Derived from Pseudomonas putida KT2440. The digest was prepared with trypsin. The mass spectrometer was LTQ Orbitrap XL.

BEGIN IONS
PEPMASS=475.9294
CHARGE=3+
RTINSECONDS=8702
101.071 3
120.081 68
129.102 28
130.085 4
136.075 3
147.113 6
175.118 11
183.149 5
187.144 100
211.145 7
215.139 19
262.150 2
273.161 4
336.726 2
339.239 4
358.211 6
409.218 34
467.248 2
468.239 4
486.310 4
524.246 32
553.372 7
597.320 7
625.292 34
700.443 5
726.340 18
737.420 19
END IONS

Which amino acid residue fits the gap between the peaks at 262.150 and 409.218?
Peak-to-peak difference 147.068; matches phenylalanine (F), residue mass 147.068.

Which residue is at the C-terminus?
Arginine, symbol R.

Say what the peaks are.
m/z 175.118: y1 +R
m/z 262.150: y2 +S
m/z 409.218: y3 +F
m/z 524.246: y4 +D
m/z 625.292: y5 +T
m/z 726.340: y6 +T
m/z 215.139: b2 +TI
m/z 553.372: b5 +KPL
m/z 700.443: b6 +F
m/z 597.320: y10-18^2
m/z 187.144: a2
m/z 183.149: int PL-28
m/z 211.145: int PL
m/z 339.239: int IKP
m/z 358.211: int PLF
m/z 486.310: int KPLF
m/z 120.081: immonium F

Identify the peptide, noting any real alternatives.
TIKPLFTTDFSR (0.99)